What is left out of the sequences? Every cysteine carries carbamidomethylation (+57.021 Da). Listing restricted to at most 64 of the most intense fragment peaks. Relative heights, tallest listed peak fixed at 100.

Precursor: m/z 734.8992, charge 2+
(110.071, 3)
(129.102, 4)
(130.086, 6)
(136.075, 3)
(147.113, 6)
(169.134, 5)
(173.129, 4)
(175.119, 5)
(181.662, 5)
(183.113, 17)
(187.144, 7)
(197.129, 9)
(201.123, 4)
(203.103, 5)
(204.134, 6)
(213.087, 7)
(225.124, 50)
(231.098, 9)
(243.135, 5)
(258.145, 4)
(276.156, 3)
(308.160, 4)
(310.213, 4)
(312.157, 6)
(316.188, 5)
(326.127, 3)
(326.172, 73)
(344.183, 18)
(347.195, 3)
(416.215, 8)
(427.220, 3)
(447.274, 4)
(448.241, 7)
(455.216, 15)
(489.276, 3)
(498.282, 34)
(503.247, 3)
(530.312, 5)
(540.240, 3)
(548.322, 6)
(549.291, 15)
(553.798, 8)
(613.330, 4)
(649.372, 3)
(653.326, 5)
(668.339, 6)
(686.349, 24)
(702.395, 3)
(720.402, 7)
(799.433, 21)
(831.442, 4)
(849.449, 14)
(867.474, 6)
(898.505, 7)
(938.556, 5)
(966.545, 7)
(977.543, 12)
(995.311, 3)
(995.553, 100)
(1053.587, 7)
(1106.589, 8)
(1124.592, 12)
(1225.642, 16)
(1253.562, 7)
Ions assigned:
- 147.11: y1 +K
- 204.13: y2 +G
- 416.22: y4 +PD
- 503.25: y5 +S
- 867.47: b8
- 966.55: b9 +V
- 1053.59: b10 +S
- 129.10: y1-H2O
- 130.09: y1-NH3
- 653.33: b13-NH3^2
- 938.56: a9
ID: RPPGQAFLVSPDGK
Posterior probability: 90%
Modified residues: none
Precursor mass error: +0.3 ppm
Bonds covered: 5 of 13
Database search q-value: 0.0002
Source protein: ESX-1 secretion system protein EccCb1 (eccCb1, P9WNB1)
Location: 556-569
Measured neutral mass: 1467.784 Da
Order taken from the database: R1-L8, P11-D12

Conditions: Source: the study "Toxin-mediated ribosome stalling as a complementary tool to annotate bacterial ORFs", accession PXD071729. Biological source: Mycobacterium tuberculosis H37Rv. For digestion, trypsin was used. Acquisition instrument: Orbitrap Eclipse.